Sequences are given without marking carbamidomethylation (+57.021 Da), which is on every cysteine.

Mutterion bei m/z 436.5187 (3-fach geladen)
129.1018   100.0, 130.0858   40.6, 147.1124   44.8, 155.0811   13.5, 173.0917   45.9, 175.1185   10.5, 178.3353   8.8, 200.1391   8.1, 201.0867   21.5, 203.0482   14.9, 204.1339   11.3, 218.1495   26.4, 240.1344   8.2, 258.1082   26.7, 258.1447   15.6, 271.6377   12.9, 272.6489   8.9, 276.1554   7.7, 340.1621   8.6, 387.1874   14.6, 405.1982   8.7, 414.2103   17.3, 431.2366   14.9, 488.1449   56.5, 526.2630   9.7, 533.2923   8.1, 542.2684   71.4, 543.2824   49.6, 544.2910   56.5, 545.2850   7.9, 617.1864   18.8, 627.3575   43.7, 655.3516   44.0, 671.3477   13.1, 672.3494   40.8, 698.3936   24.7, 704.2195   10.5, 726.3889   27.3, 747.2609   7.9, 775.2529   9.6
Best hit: M[Oxidation]E[Dehydrated]NDESAKEEK, very low, 35%; or M[Oxidation]END[Dehydrated]ESAKEEK, very low, 35%; or M[Oxidation]ENDES[Dehydrated]AKEEK, very low, 10%; or M[Oxidation]ENDE[Dehydrated]SAKEEK, very low, 10%
The site of the modification is ambiguous.
Taxon: Homo sapiens; Measured neutral mass: 1306.534 Da
Fragment assignments (top candidate): [(129.1018, "y1-H2O"), (488.1449, "b4"), (147.1124, "y1"), (130.0858, "y1-NH3"), (617.1864, "b5"), (258.1447, "y2-H2O"), (387.1874, "y3-H2O"), (704.2195, "b6"), (775.2529, "b7"), (405.1982, "y3"), (533.2923, "y4"), (747.2609, "a7"), (276.1554, "y2")]

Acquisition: Source species: Homo sapiens. Conditions of this sample: strain: HEK293T; material: cells; genotype: control vector; treatment: control (empty vector); extract: anti-Flag immunoprecipitation. Digested with trypsin. Mass spectrometer Orbitrap Fusion Lumos, fragmentation HCD.